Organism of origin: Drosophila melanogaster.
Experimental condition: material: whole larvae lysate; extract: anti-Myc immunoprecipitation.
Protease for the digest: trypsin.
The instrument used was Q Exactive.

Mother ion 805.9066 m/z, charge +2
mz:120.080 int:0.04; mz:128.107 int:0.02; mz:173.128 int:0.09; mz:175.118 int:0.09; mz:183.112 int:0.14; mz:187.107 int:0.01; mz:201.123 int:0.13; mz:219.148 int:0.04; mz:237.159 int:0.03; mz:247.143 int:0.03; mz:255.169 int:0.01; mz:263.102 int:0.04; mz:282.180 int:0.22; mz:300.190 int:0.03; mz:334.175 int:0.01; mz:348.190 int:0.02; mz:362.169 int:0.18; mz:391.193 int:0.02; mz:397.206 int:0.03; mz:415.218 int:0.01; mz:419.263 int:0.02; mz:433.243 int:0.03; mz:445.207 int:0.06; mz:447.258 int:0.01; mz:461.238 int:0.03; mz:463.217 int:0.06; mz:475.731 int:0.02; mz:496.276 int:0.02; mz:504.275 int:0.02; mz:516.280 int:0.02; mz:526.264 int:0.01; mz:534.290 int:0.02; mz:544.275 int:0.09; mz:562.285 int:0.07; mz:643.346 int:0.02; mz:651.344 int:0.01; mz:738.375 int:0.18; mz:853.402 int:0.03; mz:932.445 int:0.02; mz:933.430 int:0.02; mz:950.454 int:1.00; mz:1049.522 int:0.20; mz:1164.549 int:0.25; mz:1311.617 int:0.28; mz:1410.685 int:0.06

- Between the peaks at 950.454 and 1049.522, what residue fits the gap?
  The residue matching the gap of 99.068 is valine (V), residue mass 99.068.

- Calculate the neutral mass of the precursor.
  1609.799 Da, which is the difference m/z − 1.00728 multiplied by 2.

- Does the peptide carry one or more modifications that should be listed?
  No, there is none to report.

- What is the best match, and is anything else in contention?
  #1 VTVFDVPDSFLTDR | 99%

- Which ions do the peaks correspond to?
  * 175.118 = y1
* 391.193 = y3
* 504.275 = y4
* 651.344 = y5
* 738.375 = y6
* 853.402 = y7
* 950.454 = y8
* 475.731 = y8²⁺
* 1049.522 = y9
* 1164.549 = y10
* 1311.617 = y11
* 1410.685 = y12
* 201.123 = b2
* 300.190 = b3
* 447.258 = b4
* 562.285 = b5
* 932.445 = y8-H2O
* 933.430 = y8-NH3
* 183.112 = b2-H2O
* 282.180 = b3-H2O
* 544.275 = b5-H2O
* 643.346 = b6-H2O
* 173.128 = a2
* 419.263 = a4
* 534.290 = a5
* 219.148 = int. VF-CO
* 247.143 = int. VF
* 263.102 = int. FD
* 348.190 = int. TVF
* 362.169 = int. VFD
* 461.238 = int. VFDV
* 463.217 = int. TVFD
* 120.080 = Imm-F

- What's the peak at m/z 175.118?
  The peak at m/z 175.118 is y1: the last residue (R), charge 1+.